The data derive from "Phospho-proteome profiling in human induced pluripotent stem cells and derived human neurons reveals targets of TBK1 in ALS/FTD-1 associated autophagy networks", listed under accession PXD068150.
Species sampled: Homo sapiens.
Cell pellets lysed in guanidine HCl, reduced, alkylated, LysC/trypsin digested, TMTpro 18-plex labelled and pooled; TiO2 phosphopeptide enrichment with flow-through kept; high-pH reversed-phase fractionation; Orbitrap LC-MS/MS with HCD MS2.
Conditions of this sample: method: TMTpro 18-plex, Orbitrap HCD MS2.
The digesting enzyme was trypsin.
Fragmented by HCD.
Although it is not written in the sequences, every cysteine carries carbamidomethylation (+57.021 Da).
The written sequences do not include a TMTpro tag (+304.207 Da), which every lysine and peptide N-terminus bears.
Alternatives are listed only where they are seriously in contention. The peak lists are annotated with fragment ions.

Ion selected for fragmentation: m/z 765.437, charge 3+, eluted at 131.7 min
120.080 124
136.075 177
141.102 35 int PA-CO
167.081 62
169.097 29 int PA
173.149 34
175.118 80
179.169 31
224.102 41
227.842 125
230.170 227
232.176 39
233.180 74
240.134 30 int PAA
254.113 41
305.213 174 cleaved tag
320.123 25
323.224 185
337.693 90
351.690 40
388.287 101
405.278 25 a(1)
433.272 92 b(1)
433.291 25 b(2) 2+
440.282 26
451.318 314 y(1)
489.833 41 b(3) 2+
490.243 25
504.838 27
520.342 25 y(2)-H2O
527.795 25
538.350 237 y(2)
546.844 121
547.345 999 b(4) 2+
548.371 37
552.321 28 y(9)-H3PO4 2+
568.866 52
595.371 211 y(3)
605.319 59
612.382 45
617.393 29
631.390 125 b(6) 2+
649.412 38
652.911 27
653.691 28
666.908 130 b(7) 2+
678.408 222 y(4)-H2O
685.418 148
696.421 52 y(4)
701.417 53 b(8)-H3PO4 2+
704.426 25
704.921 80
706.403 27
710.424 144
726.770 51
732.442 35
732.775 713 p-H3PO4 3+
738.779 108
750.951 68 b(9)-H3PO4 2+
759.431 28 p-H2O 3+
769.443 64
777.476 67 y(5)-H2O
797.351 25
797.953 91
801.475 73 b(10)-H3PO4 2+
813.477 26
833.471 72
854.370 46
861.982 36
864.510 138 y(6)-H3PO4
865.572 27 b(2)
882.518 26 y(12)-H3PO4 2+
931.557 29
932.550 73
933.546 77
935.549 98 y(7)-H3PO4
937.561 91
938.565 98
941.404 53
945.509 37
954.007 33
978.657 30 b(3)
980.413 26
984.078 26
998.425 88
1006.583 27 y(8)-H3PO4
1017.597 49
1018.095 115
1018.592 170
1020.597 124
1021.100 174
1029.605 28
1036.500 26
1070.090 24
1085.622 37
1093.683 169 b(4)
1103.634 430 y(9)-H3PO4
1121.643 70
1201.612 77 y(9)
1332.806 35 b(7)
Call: QKLDPAAS(ph)VTGSK [moderate, 80%]; else QKLDPAASVT(ph)GSK [very weak, 20%]
Source protein: Proliferation marker protein Ki-67 (MKI67, P46013) | Species: Homo sapiens | Precursor neutral mass: 2293.289 Da